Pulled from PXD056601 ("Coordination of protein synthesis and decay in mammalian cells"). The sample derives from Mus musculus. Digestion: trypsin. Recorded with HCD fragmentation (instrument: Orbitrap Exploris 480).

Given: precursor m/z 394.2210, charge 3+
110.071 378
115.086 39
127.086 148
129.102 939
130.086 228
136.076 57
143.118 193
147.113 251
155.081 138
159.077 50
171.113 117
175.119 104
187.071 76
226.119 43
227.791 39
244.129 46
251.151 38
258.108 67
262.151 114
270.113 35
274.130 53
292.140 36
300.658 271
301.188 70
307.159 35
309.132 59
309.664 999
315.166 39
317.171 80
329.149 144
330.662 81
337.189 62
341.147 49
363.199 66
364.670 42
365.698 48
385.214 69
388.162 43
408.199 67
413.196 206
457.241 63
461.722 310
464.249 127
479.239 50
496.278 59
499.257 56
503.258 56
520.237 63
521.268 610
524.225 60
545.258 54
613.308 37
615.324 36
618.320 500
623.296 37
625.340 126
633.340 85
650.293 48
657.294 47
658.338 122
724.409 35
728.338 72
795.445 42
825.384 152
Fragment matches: 110.071 immonium H, 129.102 y1-H2O, 130.086 y1-NH3, 147.113 y1, 226.119 b2-H2O, 244.129 b2, 315.166 b3, 457.241 b5, 625.340 y6, 724.409 y7, 795.445 y8
Proposed sequence: KDAAAVGNHVAK
ID confidence: 90%
Next best: none close
Mods: none; Chemical formula: C50H85N17O16; Bond coverage: 6 of 11; Source protein: NEDD8-activating enzyme E1 regulatory subunit (Nae1, Q8VBW6); Protein's organism: Mus musculus; Observed mass: 1179.641 Da